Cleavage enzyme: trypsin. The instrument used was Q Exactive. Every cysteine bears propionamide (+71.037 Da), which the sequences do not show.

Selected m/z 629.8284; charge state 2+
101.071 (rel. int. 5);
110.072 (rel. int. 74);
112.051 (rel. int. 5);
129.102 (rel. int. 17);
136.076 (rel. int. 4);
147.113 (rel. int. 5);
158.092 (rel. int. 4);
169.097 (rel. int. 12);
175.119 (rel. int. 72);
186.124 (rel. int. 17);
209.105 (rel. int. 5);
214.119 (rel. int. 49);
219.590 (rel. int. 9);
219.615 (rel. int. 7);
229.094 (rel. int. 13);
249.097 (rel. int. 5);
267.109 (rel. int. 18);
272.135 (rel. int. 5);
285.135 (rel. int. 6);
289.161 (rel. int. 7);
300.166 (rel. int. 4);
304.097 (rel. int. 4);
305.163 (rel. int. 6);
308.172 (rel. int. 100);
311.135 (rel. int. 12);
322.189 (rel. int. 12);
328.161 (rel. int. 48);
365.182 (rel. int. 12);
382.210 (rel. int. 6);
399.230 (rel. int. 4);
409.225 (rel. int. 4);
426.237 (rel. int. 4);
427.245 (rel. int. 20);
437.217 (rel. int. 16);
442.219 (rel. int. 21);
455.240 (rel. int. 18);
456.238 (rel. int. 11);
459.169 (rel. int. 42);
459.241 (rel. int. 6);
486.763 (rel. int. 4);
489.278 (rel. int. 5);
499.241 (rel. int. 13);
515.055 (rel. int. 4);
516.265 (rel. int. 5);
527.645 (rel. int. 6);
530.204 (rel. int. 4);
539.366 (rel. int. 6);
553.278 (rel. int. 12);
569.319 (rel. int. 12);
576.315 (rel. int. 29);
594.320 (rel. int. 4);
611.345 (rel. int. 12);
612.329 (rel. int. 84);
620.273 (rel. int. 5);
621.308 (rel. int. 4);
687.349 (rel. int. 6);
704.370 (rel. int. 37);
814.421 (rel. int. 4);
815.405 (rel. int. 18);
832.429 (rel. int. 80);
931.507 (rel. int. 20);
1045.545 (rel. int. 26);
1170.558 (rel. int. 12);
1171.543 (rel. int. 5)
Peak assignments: y1 +R (175.119), y2 +N (289.161), y4 +TV (489.278), y5 +S (576.315), y6 +Q (704.370), y7 +Q (832.429), y8 +V (931.507), y9 +N (1045.545), b2 +VN (214.119), b3 +N (328.161), y1-NH3 (158.092), y2-NH3 (272.135), y6-NH3 (687.349), y7-H2O (814.421), y7-NH3 (815.405), b3-NH3 (311.135), b4-H2O (409.225), a2 (186.124), a3 (300.166), precursor-NH3++ (621.308), internal NN (229.094), Q immonium (101.071)
Possible peptides:
  VNNVQQSTVNR (prob. 0.99)
Modifications: none
Elemental formula: C50H87N19O19
Mass error: -0.2 ppm
Intensity explained: 42%
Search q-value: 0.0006
Observed mass: 1257.642 Da
Stretches of unproven order: V1-N2, T8-V9